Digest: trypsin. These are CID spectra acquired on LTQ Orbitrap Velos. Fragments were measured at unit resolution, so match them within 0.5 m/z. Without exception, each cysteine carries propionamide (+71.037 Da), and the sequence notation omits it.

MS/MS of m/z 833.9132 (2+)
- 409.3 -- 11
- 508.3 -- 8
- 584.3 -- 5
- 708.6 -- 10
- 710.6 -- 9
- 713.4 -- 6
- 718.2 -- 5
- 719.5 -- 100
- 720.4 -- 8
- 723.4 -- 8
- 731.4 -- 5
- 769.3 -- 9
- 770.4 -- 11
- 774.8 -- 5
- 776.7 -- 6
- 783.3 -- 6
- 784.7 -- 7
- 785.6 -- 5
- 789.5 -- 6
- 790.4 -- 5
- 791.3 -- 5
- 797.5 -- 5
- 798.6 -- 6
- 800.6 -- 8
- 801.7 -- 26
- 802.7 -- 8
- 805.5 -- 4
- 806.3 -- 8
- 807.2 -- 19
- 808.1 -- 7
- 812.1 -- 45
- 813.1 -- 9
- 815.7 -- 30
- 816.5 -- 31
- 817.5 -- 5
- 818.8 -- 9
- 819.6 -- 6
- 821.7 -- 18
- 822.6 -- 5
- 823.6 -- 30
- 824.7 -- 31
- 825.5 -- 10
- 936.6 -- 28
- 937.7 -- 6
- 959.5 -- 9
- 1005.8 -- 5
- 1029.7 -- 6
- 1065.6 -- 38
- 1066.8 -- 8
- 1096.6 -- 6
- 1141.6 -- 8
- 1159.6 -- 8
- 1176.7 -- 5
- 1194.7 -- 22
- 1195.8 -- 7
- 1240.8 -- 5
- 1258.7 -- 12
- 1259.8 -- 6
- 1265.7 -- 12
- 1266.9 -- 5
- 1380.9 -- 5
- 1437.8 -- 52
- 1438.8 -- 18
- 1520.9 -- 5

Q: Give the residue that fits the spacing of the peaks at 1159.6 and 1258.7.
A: Spacing 99.1 -> valine (V), residue mass 99.1.

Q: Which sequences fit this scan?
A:
#1 TQGDAEEIDSIVYVK [0.99]

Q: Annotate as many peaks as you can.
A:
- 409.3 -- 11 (y3)
- 508.3 -- 8 (y4)
- 584.3 -- 5 (b6-H2O)
- 708.6 -- 10 (y6)
- 710.6 -- 9 (y13-H2O++)
- 713.4 -- 6 (b7-H2O)
- 718.2 -- 5 (?)
- 719.5 -- 100 (y13++)
- 720.4 -- 8 (?)
- 723.4 -- 8 (?)
- 731.4 -- 5 (b7)
- 769.3 -- 9 (?)
- 770.4 -- 11 (?)
- 774.8 -- 5 (?)
- 776.7 -- 6 (?)
- 783.3 -- 6 (?)
- 784.7 -- 7 (?)
- 785.6 -- 5 (?)
- 789.5 -- 6 (?)
- 790.4 -- 5 (?)
- 791.3 -- 5 (?)
- 797.5 -- 5 (?)
- 798.6 -- 6 (?)
- 800.6 -- 8 (?)
- 801.7 -- 26 (?)
- 802.7 -- 8 (?)
- 805.5 -- 4 (y7-H2O)
- 806.3 -- 8 (?)
- 807.2 -- 19 (?)
- 808.1 -- 7 (?)
- 812.1 -- 45 (?)
- 813.1 -- 9 (?)
- 815.7 -- 30 (?)
- 816.5 -- 31 (?)
- 817.5 -- 5 (?)
- 818.8 -- 9 (?)
- 819.6 -- 6 (?)
- 821.7 -- 18 (?)
- 822.6 -- 5 (?)
- 823.6 -- 30 (y7)
- 824.7 -- 31 (p-H2O++)
- 825.5 -- 10 (?)
- 936.6 -- 28 (y8)
- 937.7 -- 6 (y8 M+1)
- 959.5 -- 9 (b9)
- 1005.8 -- 5 (?)
- 1029.7 -- 6 (?)
- 1065.6 -- 38 (y9)
- 1066.8 -- 8 (y9 M+1)
- 1096.6 -- 6 (?)
- 1141.6 -- 8 (b11-H2O)
- 1159.6 -- 8 (b11)
- 1176.7 -- 5 (y10-H2O)
- 1194.7 -- 22 (y10)
- 1195.8 -- 7 (y10 M+1)
- 1240.8 -- 5 (b12-H2O)
- 1258.7 -- 12 (b12)
- 1259.8 -- 6 (b12 M+1)
- 1265.7 -- 12 (y11)
- 1266.9 -- 5 (y11 M+1)
- 1380.9 -- 5 (y12)
- 1437.8 -- 52 (y13)
- 1438.8 -- 18 (y13 M+1)
- 1520.9 -- 5 (b14)

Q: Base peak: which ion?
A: The identity of the m/z 719.5 peak is y13++: the last 13 residues (GDAEEIDSIVYVK), charge 2+.

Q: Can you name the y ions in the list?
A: y3, y4, y6, y7, y8, y9, y10, y11, y12 and y13.